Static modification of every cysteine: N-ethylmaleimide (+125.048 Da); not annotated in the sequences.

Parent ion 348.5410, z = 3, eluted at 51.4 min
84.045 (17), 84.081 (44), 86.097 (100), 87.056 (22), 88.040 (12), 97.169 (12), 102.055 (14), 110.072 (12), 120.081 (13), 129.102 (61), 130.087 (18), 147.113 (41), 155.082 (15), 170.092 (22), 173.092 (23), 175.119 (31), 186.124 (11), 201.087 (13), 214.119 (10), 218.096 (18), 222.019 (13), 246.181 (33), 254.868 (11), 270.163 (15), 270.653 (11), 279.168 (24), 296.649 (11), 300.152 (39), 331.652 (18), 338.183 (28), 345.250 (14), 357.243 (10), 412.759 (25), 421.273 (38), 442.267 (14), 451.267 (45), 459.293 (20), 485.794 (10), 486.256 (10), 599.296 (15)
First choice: LKDEVNVVK (0.99)
Chemical formula: C46H82N12O15 | Calculated monoisotopic mass: 1042.6023 Da | Precursor mass error: -1.0 ppm | Matched intensity: 46% | Bonds covered: 5 of 8 | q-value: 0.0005
Peak labels: 86.097 immonium L/I; 129.102 y1-H2O+; 84.081 immonium K-NH3; 147.113 y1+; 246.181 y2+; 87.056 immonium N; 459.293 y4+; 130.087 y1-NH3+; 84.045 immonium E-H2O; 102.055 immonium E; 345.250 y3+; 442.267 y4-NH3+; 88.040 immonium D; 486.256 b4+

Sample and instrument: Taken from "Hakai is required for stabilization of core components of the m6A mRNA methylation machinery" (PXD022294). Taxon: Drosophila melanogaster. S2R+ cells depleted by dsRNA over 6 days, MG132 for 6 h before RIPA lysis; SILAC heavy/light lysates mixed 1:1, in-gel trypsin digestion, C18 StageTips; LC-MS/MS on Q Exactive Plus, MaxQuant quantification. Recorded for this sample: strain: S2R+; material: cells; genotype: control knockdown (lacZ dsRNA). The proteins underwent trypsin digestion. Peptides were fragmented with HCD and the spectra were recorded on Q Exactive Plus.